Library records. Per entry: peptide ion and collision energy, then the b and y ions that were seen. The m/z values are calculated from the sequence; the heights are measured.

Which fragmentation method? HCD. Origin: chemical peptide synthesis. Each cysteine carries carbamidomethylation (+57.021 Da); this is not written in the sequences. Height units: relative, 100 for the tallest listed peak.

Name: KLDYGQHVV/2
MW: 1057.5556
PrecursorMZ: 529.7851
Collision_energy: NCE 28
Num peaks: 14
217.15 12 y2
242.19 5 b2
354.21 10 y3
357.21 8 b3
421.71 100 b7++
471.25 46 b8++
520.28 2 b4
539.29 6 y5
702.36 10 y6
705.36 22 b6
817.38 24 y7
842.42 39 b7
930.47 16 y8
941.48 1 b8

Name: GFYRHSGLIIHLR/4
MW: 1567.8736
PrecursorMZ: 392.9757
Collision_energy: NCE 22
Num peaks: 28
175.12 4 y1
205.10 6 b2
213.13 13 y3++
269.68 7 y4++
288.20 26 y2
303.53 2 y8+++
326.22 7 y5++
331.16 14 b5++
349.21 4 y9+++
374.68 8 b6++
382.76 3 y6++
401.25 6 y10+++
403.19 4 b7++
411.27 10 y7++
425.26 47 y3
427.90 8 b11+++
454.79 18 y8++
455.60 100 y11+++
459.73 30 b8++
516.27 33 b9++
523.32 2 y9++
524.26 3 b4
538.35 26 y4
572.82 10 b10++
651.43 9 y5
661.32 3 b5
918.46 5 b8
1031.54 3 b9

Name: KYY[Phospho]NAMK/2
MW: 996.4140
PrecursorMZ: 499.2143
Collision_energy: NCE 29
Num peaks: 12
147.11 60 y1
278.15 20 y2
292.17 4 b2
325.12 6 b4++
349.19 7 y3
360.64 5 b5++
463.23 4 y4
649.24 20 b4
706.26 32 y5
720.28 49 b5
851.32 34 b6
869.33 100 y6

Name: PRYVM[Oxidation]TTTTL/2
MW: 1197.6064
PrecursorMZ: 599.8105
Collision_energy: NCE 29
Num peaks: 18
132.10 23 y1
233.15 100 y2
254.16 8 b2
332.17 12 b5++
334.20 13 y3
382.69 10 b6++
417.22 4 b3
433.22 14 b7++
435.24 2 y4
483.74 5 b8++
534.26 3 b9++
536.29 2 y5
663.33 29 b5
683.33 2 y6
764.38 22 b6
865.42 39 b7
966.47 41 b8
1067.52 16 b9

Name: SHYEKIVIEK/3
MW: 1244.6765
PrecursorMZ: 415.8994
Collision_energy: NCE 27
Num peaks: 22
147.11 40 y1
225.10 100 b2
244.66 7 y4++
276.16 44 y2
301.20 12 y5++
323.15 5 b5++
365.25 8 y6++
379.70 33 b6++
388.16 40 b3
389.24 67 y3
429.23 16 b7++
485.77 5 b8++
488.31 95 y4
511.30 47 y8++
517.20 37 b4
550.29 4 b9++
579.83 8 y9++
601.39 21 y5
645.30 26 b5
729.49 7 y6
758.38 7 b6
857.45 4 b7

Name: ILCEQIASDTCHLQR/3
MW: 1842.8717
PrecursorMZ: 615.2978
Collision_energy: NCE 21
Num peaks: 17
175.12 1 y1
227.18 22 b2
387.21 8 b3
407.70 2 y6++
465.22 1 y7++
508.73 4 y8++
516.25 2 b4
544.25 12 y9++
600.79 9 y10++
644.31 2 b5
664.82 9 y11++
729.34 21 y12++
757.39 2 b6
809.36 100 y13++
865.90 16 y14++
1016.46 1 y8
1087.49 1 y9